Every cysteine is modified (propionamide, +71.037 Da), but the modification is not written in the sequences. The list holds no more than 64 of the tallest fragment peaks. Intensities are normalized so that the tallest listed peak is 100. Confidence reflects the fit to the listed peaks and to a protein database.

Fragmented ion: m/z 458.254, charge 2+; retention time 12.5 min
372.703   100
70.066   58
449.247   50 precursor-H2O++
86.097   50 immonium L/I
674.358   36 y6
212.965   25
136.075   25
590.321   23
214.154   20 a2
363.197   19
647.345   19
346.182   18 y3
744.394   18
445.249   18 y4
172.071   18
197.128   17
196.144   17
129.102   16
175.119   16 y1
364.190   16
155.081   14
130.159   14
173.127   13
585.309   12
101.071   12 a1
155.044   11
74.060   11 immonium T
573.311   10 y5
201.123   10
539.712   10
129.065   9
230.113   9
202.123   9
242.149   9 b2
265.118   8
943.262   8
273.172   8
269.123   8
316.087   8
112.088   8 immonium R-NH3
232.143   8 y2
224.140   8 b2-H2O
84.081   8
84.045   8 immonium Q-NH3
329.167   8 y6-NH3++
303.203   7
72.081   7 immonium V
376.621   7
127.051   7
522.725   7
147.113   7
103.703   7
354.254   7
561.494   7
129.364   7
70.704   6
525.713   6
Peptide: QITQVNGR [99%]
Monoisotopic mass: 914.4934 Da | Share of listed intensity explained: 33% | Bonds covered: 6 of 7 | Observed mass: 914.493 Da

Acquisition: Origin (species): Bos taurus. Sample conditions: strain: German Holstein; material: kidney cortex and medulla; medium: total mixed ration, 15% crude protein. The proteins underwent trypsin digestion. The instrument in this experiment was Q Exactive HF.